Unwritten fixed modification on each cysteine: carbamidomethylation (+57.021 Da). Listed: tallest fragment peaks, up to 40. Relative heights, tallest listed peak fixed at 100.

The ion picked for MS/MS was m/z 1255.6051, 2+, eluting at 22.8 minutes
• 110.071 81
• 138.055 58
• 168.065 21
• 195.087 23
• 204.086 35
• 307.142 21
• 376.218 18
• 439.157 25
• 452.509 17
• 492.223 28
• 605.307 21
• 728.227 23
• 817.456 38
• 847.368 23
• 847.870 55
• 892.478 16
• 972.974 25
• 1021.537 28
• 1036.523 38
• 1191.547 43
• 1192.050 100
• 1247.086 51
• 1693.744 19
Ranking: {"HGEDCEPAVSRRPSDIVIGQCK": "90%"}
Mods: only the fixed ones
Chemical formula: C102H168N34O36S2
Theoretical neutral mass: 2509.1802 Da
Share of listed intensity explained: 49%
Backbone bonds with an ion: 7 of 21
Protein: Histidine-rich glycoprotein (hrg, A0A915VF08)
Residues: 88-109
Measured neutral mass: 2509.196 Da
Peak annotations: imm. H (110.071), b2 (195.087), y2 (307.142), b4 (439.157), y4 (492.223), y5 (605.307), b6 (728.227), y7 (817.456), b15^2 (847.368), y18^2 (1036.523), precursor-17^2 (1247.086), b15 (1693.744)

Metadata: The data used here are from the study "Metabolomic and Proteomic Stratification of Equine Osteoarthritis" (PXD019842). organism=Equus caballus. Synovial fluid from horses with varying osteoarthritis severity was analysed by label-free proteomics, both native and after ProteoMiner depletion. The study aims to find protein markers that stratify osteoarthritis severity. Recorded for this sample: material: synovial fluid; extract: ProteoMiner depleted. Proteins were proteolysed with trypsin. Acquisition instrument: Q Exactive.